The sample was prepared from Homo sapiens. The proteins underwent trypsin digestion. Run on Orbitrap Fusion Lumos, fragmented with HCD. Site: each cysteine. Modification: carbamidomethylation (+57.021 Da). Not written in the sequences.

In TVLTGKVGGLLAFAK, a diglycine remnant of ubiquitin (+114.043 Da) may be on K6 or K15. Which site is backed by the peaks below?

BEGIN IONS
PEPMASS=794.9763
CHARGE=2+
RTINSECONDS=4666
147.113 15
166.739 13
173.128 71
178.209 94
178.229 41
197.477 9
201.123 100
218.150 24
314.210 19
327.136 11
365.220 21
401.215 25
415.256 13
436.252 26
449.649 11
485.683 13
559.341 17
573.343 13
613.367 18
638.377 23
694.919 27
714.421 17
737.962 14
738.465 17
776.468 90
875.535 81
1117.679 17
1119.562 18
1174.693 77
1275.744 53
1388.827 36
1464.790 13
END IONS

Ion evidence (y2 at 218.150, y4 at 436.252 and y9 at 875.535) fits K6, not K15. K6 is the modified position, so the peptide reads TVLTGK[+114.0429]VGGLLAFAK.

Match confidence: 0.99
Fragment assignments: 147.113 [y1] | 173.128 [a2] | 201.123 [b2] | 218.150 [y2] | 314.210 [b3] | 365.220 [y3] | 401.215 [int(TGK[+114.0429])] | 415.256 [b4] | 436.252 [y4] | 559.341 [y10^2+] | 638.377 [y12^2+] | 694.919 [y13^2+] | 714.421 [b6] | 776.468 [y8] | 875.535 [y9] | 1117.679 [y10] | 1174.693 [y11] | 1275.744 [y12] | 1388.827 [y13]